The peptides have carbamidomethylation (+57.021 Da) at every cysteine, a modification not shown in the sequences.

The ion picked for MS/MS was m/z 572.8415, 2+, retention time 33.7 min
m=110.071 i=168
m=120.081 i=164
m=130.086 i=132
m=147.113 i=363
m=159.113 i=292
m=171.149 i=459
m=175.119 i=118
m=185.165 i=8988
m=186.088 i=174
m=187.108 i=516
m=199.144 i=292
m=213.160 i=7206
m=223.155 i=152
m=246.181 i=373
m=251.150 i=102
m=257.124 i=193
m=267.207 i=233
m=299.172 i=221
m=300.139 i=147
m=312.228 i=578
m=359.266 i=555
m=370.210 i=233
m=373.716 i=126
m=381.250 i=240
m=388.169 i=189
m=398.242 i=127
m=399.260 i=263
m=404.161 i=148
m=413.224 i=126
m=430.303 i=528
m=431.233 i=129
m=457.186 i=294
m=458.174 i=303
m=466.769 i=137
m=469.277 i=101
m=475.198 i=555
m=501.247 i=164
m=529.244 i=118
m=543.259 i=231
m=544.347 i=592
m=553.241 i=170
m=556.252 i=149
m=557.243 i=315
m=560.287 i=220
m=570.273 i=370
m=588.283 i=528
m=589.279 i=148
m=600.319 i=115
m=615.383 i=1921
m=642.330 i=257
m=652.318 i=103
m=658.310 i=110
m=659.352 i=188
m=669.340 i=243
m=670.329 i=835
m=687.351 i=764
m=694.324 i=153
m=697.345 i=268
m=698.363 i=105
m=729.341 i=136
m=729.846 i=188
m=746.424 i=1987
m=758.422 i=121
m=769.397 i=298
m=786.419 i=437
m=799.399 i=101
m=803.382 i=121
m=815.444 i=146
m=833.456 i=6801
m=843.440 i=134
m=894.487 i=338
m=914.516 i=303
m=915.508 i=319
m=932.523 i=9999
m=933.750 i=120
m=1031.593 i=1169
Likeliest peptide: IVVSMANALVK (99%)
Calculated monoisotopic mass: 1143.6686 Da | Precursor error: -0.1 ppm | Explained intensity: 82% | Backbone bonds with an ion: 10 of 10 | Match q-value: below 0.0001 | Taxon: Ferrimicrobium acidiphilum | Measured neutral mass: 1143.668 Da | Stretches of unproven order: none
Identified fragments: 932.523 is y9+, 185.165 is a2+, 213.160 is b2+, 833.456 is y8+, 746.424 is y7+, 615.383 is y6+, 1031.593 is y10+, 544.347 is y5+, 312.228 is b3+, 359.266 is y3+, 430.303 is y4+, 187.108 is int. VS, 171.149 is int. VV-CO, 786.419 is b8+, 246.181 is y2+, 147.113 is y1+, 914.516 is y9-H2O+, 769.397 is b8-NH3+, 159.113 is int. VS-CO, 199.144 is int. VV, 399.260 is b4+, 381.250 is b4-H2O+, 370.210 is int. ANAL, 299.172 is int. NAL, 257.124 is int. ANA, 186.088 is int. AN, 404.161 is int. SMAN, 815.444 is y8-H2O+, 466.769 is y9++, 130.086 is y1-NH3+, 398.242 is int. NALV, 373.716 is y7++, 758.422 is a8+

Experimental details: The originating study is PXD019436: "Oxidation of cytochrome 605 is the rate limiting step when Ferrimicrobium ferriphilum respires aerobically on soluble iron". Organism of origin: Ferrimicrobium acidiphilum DSM 19497. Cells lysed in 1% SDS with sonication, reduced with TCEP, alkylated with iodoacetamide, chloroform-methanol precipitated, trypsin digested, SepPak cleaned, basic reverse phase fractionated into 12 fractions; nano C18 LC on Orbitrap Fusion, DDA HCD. Sample details: strain: DSM 19497; material: cells. Digestion enzyme: trypsin. Instrument: Orbitrap Fusion (fragmentation by HCD).